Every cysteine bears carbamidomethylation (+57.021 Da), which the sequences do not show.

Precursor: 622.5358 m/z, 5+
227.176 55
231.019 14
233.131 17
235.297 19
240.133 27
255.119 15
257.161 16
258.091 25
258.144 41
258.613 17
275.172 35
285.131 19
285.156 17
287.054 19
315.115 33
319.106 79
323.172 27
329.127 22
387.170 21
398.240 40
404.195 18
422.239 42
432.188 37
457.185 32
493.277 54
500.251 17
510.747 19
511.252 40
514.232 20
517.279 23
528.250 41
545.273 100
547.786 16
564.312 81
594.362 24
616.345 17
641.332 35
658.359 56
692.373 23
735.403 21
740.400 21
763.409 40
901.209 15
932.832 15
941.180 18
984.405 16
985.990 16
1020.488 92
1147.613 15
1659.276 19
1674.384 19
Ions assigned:
  227.176 b2
  257.161 y2-H2O
  258.091 int PC
  258.144 y2-NH3
  275.172 y2
  285.156 int LGN
  319.106 int GNM(+15.99)
  329.127 int PCA
  398.240 b4
  422.239 y3
  432.188 int LGNM(+15.99)
  457.185 int PCAQ
  493.277 y4
  510.747 y9^2
  517.279 a5
  528.250 b5-NH3
  545.273 b5
  564.312 y5
  594.362 b6-CH4SO
  641.332 b6-NH3
  658.359 b6
  692.373 y6
  740.400 b7-NH3
  763.409 y7
  1020.488 y9
Proposed sequence: LLGNM(+15.99)IVIVLGHHLGKEFTPCAQAAFQK (0.90)
Mods: oxidation on M5; Share of listed intensity explained: 67%; Neutral mass: 3107.643 Da; Order taken from the database: G3-N4, V7-T19, P20-C21, Q27-K28

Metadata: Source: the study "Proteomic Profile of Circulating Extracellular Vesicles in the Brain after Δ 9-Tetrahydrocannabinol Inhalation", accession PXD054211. The sample was prepared from Rattus norvegicus. The sample: strain: Wistar; material: cerebrospinal fluid extracellular vesicles; extract: size-exclusion EV isolation, RIPA lysis, tryptic digest. The digestion used trypsin. These spectra were measured on Q Exactive HF-X.